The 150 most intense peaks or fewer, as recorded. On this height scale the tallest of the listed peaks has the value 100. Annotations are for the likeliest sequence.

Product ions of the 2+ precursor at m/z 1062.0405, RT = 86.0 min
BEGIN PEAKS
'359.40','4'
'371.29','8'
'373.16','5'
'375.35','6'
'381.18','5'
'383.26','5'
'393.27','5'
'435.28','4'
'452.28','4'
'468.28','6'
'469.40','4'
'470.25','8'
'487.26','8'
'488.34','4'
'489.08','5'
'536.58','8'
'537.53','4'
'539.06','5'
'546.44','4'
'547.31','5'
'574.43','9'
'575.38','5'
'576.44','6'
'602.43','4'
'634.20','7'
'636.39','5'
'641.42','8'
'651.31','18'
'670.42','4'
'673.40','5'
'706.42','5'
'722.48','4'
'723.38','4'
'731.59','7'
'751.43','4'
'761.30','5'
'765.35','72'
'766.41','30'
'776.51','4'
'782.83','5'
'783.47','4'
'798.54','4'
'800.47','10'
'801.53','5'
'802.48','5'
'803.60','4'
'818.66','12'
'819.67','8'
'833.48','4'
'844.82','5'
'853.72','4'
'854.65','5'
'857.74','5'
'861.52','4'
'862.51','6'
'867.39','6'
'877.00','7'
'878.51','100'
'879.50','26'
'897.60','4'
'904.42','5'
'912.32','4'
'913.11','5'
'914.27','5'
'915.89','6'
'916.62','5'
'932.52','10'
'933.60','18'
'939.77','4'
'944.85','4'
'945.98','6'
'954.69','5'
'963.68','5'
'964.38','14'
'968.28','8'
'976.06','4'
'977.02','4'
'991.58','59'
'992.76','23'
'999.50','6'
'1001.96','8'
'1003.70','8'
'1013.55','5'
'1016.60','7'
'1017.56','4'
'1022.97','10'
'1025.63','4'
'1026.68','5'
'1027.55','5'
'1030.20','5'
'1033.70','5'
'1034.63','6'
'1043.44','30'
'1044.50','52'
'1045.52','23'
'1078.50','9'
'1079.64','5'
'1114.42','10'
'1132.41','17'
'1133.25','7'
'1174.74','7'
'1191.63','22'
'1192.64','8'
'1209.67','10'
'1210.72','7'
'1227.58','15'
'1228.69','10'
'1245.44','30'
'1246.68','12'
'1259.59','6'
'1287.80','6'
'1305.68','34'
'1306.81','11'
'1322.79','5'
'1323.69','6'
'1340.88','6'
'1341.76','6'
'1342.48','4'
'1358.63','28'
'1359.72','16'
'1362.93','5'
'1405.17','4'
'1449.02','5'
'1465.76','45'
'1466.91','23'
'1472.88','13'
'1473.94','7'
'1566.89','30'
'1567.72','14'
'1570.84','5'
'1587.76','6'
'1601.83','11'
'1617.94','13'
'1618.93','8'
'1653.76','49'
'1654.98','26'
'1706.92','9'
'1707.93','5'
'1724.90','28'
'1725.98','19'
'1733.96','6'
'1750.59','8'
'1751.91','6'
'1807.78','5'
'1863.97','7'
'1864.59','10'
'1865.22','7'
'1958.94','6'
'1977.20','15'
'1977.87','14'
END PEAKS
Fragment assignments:
371.29 → a4
373.16 → y3
381.18 → b4-H2O
452.28 → b5-H2O
470.25 → b5
651.31 → y5
765.35 → y6
766.41 → y6 isotope
800.47 → b8-H2O
801.53 → b8-H2O isotope
861.52 → y7-NH3
878.51 → y7
879.50 → y7 isotope
904.42 → a9
932.52 → b9
991.58 → y8
992.76 → y8 isotope
1003.70 → y18-H2O²⁺
1043.44 → b10-H2O
1044.50 → b10-NH3 or y9-H2O
1114.42 → b11-H2O
1132.41 → b11
1133.25 → b11 isotope
1191.63 → y10
1192.64 → y10 isotope
1227.58 → b12-H2O
1228.69 → b12-H2O isotope
1245.44 → b12
1305.68 → y11
1306.81 → y11 isotope
1358.63 → b13
1359.72 → b13 isotope
1465.76 → y12
1466.91 → y12 isotope
1566.89 → y13
1567.72 → y13 isotope
1587.76 → b15
1653.76 → y14
1724.90 → y15
1725.98 → y15 isotope
1863.97 → b17
1958.94 → b18-H2O
Best hit: VAEVASTC[Carbamidomethyl]NEALLNDYLLK
How sure: very strong
Close rivals: none in contention
PTMs: carbamidomethylation on C8 | Molecular formula: C92H151N23O32S | Monoisotopic mass: 2122.0616 Da | Matched intensity: 56% | From protein: Oligopeptidase F (HNR31_001708, A0A7V9Z6F6) | Taxon: Thermaerobacillus caldiproteolyticus | Specificity: one end was not made by the enzyme | Order not fixed by the main ion series: V1-V4, E10-A11, L18-K19

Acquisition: The sample analysed here came from Thermaerobacillus caldiproteolyticus. Secreted proteases of a thermophilic deep-sea hydrothermal vent bacterium were surveyed to understand its role in organic nitrogen degradation. The strain was grown in casein medium and the culture supernatant proteome was analysed in a single run. Recorded for this sample: strain: 1A02591; material: culture supernatant (secretome); medium: casein medium (0.3% casein, 0.2% yeast extract, artificial seawater, pH 7.5); time: 12 h growth at 55°C; extract: TCA/acetone precipitated proteins, trypsin digest; genome: JAEILW000000000. The digest was prepared with trypsin. The measurements used LTQ Orbitrap Elite as the mass spectrometer and CID for fragmentation. The fragment scans are low resolution (about ±0.5 m/z).